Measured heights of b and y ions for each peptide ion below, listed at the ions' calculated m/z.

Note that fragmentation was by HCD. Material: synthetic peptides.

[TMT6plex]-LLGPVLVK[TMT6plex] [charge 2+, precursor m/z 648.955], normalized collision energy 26
343.254: 840 <b1>
344.252: 80 <y4^2>
376.276: 500 <y1>
392.778: 30 <y5^2>
456.338: 950 <b2>
475.344: 240 <y2>
513.360: 640 <b3>
588.428: 160 <y3>
709.481: 140 <b5>
784.549: 630 <y5>
822.565: 250 <b6>
841.571: 1000 <y6>
921.633: 300 <b7>
954.655: 880 <y7>

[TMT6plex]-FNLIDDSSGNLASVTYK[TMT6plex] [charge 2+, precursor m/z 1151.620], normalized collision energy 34
376.276: 660 <y1>
377.239: 320 <b1>
491.282: 500 <b2>
539.339: 510 <y2>
604.366: 720 <b3>
640.387: 880 <y3>
717.450: 600 <b4>
739.455: 230 <y4>
826.487: 580 <y5>
832.477: 850 <b5>
897.524: 320 <y6>
947.504: 1000 <b6>
1010.608: 150 <y7>
1034.536: 120 <b7>
1121.568: 140 <b8>
1124.651: 90 <y8>
1178.589: 100 <b9>
1181.673: 180 <y9>
1268.705: 190 <y10>
1292.632: 220 <b10>
1355.737: 510 <y11>
1405.716: 160 <b11>
1470.764: 290 <y12>
1476.753: 220 <b12>
1563.785: 110 <b13>
1585.791: 230 <y13>
1763.901: 40 <b15>

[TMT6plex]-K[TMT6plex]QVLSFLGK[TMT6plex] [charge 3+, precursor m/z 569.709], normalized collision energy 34
273.694: 20 <y3^2>
294.218: 120 <b1^2>
358.247: 400 <b2^2>
376.276: 120 <y1>
407.781: 960 <b3^2>
433.297: 910 <y2>
464.323: 1000 <b4^2>
507.839: 880 <b5^2>
546.381: 550 <y3>
581.373: 790 <b6^2>
587.428: 50 <b1>
637.915: 550 <b7^2>
666.426: 80 <b8^2>
693.450: 250 <y4>
715.487: 20 <b2>
780.482: 480 <y5>
814.555: 30 <b3>
893.566: 210 <y6>
927.639: 30 <b4>
992.634: 40 <y7>
1014.671: 20 <b5>
1120.693: 30 <y8>
1161.740: 10 <b6>

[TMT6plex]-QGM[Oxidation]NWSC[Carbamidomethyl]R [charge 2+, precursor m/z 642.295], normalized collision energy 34
175.119: 930 <y1>
335.150: 220 <y2>
358.229: 1000 <b1>
415.250: 200 <b2>
422.182: 220 <y3>
562.286: 160 <b3>
608.261: 160 <y4>
676.329: 330 <b4>
722.304: 260 <y5>
926.361: 270 <y7>
949.440: 180 <b6>
1109.471: 80 <b7>

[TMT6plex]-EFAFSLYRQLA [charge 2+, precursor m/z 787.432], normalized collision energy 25
359.213: 340 <b1>
487.299: 60 <y4>
506.281: 190 <b2>
577.318: 200 <b3>
608.330: 50 <y10^2>
622.337: 660 <b8^2>
650.362: 70 <y5>
686.367: 310 <b9^2>
724.387: 210 <b4>
742.909: 1000 <b10^2>
763.446: 60 <y6>
811.419: 140 <b5>
850.478: 160 <y7>
924.503: 180 <b6>
997.547: 160 <y8>
1068.584: 150 <y9>
1215.652: 240 <y10>

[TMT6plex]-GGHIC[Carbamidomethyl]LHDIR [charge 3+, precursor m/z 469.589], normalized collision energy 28
175.119: 80 <y1>
241.140: 170 <b3^2>
270.648: 50 <y4^2>
288.203: 1000 <y2>
297.682: 70 <b4^2>
327.190: 20 <y5^2>
344.213: 30 <b2>
377.697: 260 <b5^2>
403.230: 70 <y3>
407.205: 90 <y6^2>
434.239: 50 <b6^2>
463.747: 120 <y7^2>
481.272: 550 <b3>
502.768: 60 <b7^2>
540.289: 180 <y4>
560.282: 930 <b8^2>
560.788: 540 <y9^2>
594.356: 120 <b4>
616.824: 20 <b9^2>
653.373: 180 <y5>
754.387: 70 <b5>
813.404: 230 <y6>
867.471: 70 <b6>
926.488: 30 <y7>

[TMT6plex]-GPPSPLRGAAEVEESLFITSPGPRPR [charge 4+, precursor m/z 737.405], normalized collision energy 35
175.119: 100 <y1>
263.166: 30 <y4^2>
272.172: 150 <y2>
287.192: 180 <b1>
340.204: 330 <y6^2>
383.720: 120 <y7^2>
434.243: 140 <y8^2>
467.787: 160 <b7^2>
490.785: 140 <y9^2>
496.298: 20 <b8^2>
525.326: 30 <y4>
531.817: 30 <b9^2>
564.320: 160 <y10^2>
567.335: 60 <b10^2>
568.329: 260 <b4>
582.347: 50 <y5>
620.862: 40 <y11^2>
631.856: 440 <b11^2>
664.378: 260 <y12^2>
665.382: 70 <b5>
679.400: 440 <y6>
681.391: 480 <b12^2>
728.899: 220 <y13^2>
745.912: 560 <b13^2>
766.432: 220 <y7>
778.466: 60 <b6>
793.420: 120 <y14^2>
793.764: 20 <y22^3>
810.433: 520 <b14^2>
842.954: 150 <y15^2>
853.949: 1000 <b15^2>
855.126: 30 <y24^3>
867.480: 400 <y8>
887.477: 180 <y25^3>
892.483: 150 <b24^3>
907.476: 120 <y16^2>
910.491: 700 <b16^2>
924.834: 90 <b25^3>
942.994: 110 <y17^2>
978.513: 50 <y18^2>
980.564: 170 <y9>
984.025: 490 <b17^2>
1007.024: 310 <y19^2>
1040.568: 80 <b18^2>
1091.091: 40 <b19^2>
1127.632: 120 <y10>
1134.607: 40 <b20^2>

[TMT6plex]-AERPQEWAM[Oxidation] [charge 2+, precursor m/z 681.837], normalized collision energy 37
166.053: 290 <y1>
237.090: 160 <y2>
301.207: 160 <b1>
342.206: 110 <b4^2>
406.235: 140 <b5^2>
423.170: 30 <y3>
430.250: 260 <b2>
470.756: 1000 <b6^2>
563.796: 870 <b7^2>
586.351: 180 <b3>
599.314: 720 <b8^2>
683.404: 70 <b4>
811.462: 60 <b5>
933.425: 20 <y7>
940.505: 270 <b6>
1062.467: 20 <y8>
1197.621: 40 <b8>

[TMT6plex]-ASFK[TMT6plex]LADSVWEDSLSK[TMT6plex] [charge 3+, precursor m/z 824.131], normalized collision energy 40
301.207: 304 <b1>
376.276: 646 <y1>
388.239: 165 <b2>
446.786: 165 <b4^2>
463.308: 607 <y2>
503.328: 127 <b5^2>
535.308: 101 <b3>
538.847: 152 <b6^2>
576.392: 177 <y3>
596.361: 1000 <b7^2>
639.877: 418 <b8^2>
663.424: 544 <y4>
689.411: 165 <b9^2>
778.451: 266 <y5>
782.450: 51 <b10^2>
892.566: 152 <b4>
904.485: 76 <b12^2>
907.493: 215 <y6>
1005.650: 51 <b5>
1093.573: 228 <y7>
1191.714: 127 <b7>
1278.746: 89 <b8>
1394.700: 38 <y10>